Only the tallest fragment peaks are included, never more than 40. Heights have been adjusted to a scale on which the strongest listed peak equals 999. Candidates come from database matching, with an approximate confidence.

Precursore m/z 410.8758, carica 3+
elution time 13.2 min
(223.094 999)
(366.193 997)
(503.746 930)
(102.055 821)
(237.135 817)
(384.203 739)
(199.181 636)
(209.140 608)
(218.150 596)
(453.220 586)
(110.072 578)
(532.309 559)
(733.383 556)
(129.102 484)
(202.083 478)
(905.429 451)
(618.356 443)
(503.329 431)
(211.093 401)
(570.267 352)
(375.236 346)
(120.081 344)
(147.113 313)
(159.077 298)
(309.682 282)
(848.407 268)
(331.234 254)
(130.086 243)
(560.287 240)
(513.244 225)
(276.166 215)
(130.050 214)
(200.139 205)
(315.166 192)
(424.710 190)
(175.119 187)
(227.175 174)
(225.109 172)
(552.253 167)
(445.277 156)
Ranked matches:
  HVFEGESNIAK (confidence 99%)
Calculated monoisotopic mass: 1229.6041 Da
Mass error: +1.2 ppm
Intensity explained: 53%
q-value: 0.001
Protein: ABC-type transport system, oligopeptide-family solute-binding protein (appA, Q183A6)
Protein's organism: Clostridioides difficile
Residues the ladder does not order: H1-V2
Peak identities: y1 (147.113) | y2 (218.150) | y3 (331.234) | y4 (445.277) | y5 (532.309) | b2 (237.135) | b3 (384.203) | b4 (513.244) | b5 (570.267) | y1-H2O (129.102) | y1-NH3 (130.086) | y2-H2O (200.139) | b3-H2O (366.193) | b5-H2O (552.253) | a2 (209.140) | int SN (202.083) | int SNI (315.166) | immonium E (102.055) | immonium H (110.072) | immonium F (120.081)

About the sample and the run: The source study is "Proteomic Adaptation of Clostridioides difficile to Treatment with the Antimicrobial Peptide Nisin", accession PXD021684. Sample: Clostridioides difficile 630. Experimental condition: strain: 630Δerm; genotype: wild type; material: cells; medium: brain heart infusion; treatment: none (control, before nisin); time: 0 min; extract: membrane fraction; method: Q Exactive, top10 DDA. enzyme=trypsin. Tandem mass spectra were obtained by HCD.